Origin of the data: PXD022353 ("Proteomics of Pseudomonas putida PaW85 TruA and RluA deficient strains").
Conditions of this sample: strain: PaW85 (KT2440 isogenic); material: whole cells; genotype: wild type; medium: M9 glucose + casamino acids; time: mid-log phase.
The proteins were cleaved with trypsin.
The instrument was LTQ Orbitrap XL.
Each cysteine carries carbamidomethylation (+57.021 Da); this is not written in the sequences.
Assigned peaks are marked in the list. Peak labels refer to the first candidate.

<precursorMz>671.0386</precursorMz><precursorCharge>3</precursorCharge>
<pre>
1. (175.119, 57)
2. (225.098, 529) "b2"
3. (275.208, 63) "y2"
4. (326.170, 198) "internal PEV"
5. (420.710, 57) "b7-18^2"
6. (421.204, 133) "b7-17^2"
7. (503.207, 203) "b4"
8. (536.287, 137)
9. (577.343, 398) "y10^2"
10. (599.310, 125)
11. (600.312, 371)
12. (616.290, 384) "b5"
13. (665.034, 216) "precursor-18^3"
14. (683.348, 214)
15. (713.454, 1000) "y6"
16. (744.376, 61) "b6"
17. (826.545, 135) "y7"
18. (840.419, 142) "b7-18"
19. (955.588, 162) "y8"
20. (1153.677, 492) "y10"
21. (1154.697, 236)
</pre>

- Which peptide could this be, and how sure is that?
  HSFMIKNPTEIPEVLKK 99%

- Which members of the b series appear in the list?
  b2, b4, b5 and b6.

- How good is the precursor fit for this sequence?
  Calculation gives m/z 671.0397, hence an error of -1.6 ppm.

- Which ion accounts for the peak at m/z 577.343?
  m/z 577.343 is assigned as y10^2, that is, the last 10 residues (PTEIPEVLKK), charge 2+.